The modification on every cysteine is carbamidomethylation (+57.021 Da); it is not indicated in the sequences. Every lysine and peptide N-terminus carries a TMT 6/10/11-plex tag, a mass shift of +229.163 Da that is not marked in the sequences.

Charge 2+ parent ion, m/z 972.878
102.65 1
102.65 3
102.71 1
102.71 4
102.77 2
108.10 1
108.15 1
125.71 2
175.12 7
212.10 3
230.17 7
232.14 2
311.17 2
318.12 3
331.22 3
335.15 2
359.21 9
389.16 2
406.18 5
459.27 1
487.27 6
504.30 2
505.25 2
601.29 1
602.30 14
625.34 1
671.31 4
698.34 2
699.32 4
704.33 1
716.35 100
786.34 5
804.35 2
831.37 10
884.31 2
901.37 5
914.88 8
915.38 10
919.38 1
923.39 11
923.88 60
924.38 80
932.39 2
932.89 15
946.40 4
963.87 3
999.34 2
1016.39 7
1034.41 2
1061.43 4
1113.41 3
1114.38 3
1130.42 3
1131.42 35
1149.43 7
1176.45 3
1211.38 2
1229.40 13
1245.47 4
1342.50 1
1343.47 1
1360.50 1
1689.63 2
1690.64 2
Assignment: EQDS[+79.9663]DDDDPNVACR
Certainty: 0.99
Elemental formula: C69[13C]4H115N21[15N]O36PS
Monoisotopic mass: 1943.7407 Da
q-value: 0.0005
From protein: Lysine-specific demethylase (kdm3b, A0A8M2BKX2)
Protein's organism: Danio rerio
Precursor neutral mass: 1943.741 Da
Interpreted peaks:
175.12,y1
335.15,y2
406.18,y3
505.25,y4
716.35,y6
831.37,y7
946.40,y8
1061.43,y9
1176.45,y10
359.21,b1
487.27,b2
602.30,b3
884.31,b5
999.34,b6
1114.38,b7
1229.40,b8
318.12,y2-NH3
389.16,y3-NH3
699.32,y6-NH3
1245.47,y11-H3PO4
1360.50,y12-H3PO4
671.31,b4-H3PO4
786.34,b5-H3PO4
901.37,b6-H3PO4
1016.39,b7-H3PO4
1131.42,b8-H3PO4
1211.38,b8-H2O
331.22,a1
459.27,a2
923.88,prec-H3PO4^2+
963.87,prec-H2O^2+
212.10,internal-PN
311.17,internal-PNV
230.17,intact tag
924.38,prec-H3PO4^2+ iso1

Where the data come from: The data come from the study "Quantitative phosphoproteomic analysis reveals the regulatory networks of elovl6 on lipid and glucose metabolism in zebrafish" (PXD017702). Sample from Danio rerio. Conditions of this sample: material: liver; extract: IMAC phosphopeptide enrichment; tmt mix: wild type and elovl6 knockout livers. Digestion: trypsin. Which instrument and fragmentation? Q Exactive Plus and HCD.